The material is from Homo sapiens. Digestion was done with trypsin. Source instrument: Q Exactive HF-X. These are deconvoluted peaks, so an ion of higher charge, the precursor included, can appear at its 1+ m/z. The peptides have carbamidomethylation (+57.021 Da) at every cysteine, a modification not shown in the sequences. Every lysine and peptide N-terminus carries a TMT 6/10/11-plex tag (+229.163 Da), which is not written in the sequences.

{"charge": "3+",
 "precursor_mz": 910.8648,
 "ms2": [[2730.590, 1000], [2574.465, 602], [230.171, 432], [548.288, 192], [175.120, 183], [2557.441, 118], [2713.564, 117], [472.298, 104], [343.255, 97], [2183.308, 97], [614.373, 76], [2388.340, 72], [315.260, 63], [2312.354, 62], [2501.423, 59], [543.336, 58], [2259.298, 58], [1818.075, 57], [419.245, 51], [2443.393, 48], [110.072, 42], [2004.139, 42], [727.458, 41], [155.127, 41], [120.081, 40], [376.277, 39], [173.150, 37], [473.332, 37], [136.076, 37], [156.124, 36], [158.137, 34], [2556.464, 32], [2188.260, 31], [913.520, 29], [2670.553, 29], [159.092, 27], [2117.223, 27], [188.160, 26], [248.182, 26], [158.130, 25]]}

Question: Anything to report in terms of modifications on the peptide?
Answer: No.

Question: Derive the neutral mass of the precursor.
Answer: 2729.573 Da, from (m/z − 1.00728) × 3.

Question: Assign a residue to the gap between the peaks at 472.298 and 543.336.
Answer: The gap is 71.038, which matches alanine (A), residue mass 71.037.

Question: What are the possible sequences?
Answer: LEAALGEAKKQLQDEMLR
Match probability: 0.99

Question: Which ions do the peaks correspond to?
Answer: 175.12 y1, 419.25 y3, 548.29 y4, 1818.08 y11, 2004.14 y13, 2117.22 y14, 2188.26 y15, 2259.30 y16, 2388.34 y17, 343.26 b1, 472.30 b2, 543.34 b3, 614.37 b4, 727.46 b5, 913.52 b7, 2183.31 b14, 2312.35 b15, 2443.39 b16, 2556.46 b17, 315.26 a1, 2730.59 p, 230.17 tag ion